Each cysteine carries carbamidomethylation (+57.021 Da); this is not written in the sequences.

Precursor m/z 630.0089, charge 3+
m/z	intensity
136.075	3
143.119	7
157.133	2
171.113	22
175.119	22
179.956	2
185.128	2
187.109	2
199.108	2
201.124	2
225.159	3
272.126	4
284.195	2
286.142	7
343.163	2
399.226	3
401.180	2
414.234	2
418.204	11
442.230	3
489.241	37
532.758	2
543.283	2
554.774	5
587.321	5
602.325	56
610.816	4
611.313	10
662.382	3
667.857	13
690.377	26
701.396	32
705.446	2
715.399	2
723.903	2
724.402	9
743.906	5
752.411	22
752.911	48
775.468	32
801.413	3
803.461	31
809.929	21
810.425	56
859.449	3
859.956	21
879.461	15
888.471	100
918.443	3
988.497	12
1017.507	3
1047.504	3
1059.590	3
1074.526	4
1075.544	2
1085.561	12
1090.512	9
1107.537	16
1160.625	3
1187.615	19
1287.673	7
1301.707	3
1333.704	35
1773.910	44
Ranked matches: no peptide assigned

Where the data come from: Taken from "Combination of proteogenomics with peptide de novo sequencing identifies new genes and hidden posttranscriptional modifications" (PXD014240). Species sampled: Sordaria macrospora. Recorded for this sample: strain: R19027 (wild type); genotype: wild type; genome: PRJNA391581; material: mycelium; time: 7 days; medium: BMM liquid medium; method: trypsin digestion, pH 8. Digest: trypsin.